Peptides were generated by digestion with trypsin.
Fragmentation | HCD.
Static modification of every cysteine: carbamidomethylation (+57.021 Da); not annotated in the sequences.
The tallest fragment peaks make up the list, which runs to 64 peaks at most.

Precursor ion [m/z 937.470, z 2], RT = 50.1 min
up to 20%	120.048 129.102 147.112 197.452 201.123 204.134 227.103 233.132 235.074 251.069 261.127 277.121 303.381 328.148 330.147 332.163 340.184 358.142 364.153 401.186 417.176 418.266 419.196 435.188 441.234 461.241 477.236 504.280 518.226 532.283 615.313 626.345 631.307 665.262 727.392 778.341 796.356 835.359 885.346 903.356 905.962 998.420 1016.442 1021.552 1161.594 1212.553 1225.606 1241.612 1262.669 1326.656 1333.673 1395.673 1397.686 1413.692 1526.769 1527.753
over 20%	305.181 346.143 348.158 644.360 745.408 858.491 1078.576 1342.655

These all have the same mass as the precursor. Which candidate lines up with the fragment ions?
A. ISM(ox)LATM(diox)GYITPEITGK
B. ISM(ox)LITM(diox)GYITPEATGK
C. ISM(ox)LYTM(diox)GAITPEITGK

Option: A; peptide: ISM(ox)LATM(diox)GYITPEITGK. A count of matched b and y ions gives 19 for A, 8 for B and 13 for C.

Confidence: fairly confident
Fragment matches: y6 at 644.36, y7 at 745.41, y3 at 305.18, y10 at 1078.58, y8 at 858.49, y12 at 1342.66, b3 at 348.16, y13 at 1413.69, y2 at 204.13, int(SM(ox)LA) at 419.20, y4 at 418.27, y11 at 1241.61, b3-H2O at 330.15, y9 at 1021.55, int(ITPE) at 441.23, y14 at 1526.77, int(SM(ox)) at 235.07, y1 at 147.11, int(PE) at 227.10, y1-H2O at 129.10, b9 at 1016.44, int(PEI) at 340.18, b5 at 532.28, b4 at 461.24, int(M(ox)L-CO) at 233.13, int(M(ox)L) at 261.13, b7-H2O at 778.34, int(M(ox)LA) at 332.16, y13-H2O at 1395.67, int(TPE) at 328.15, y6-H2O at 626.35, b6-H2O at 615.31, b8-H2O at 835.36, a5 at 504.28, b11-H2O at 1212.55, y7-H2O at 727.39, b7 at 796.36, b2 at 201.12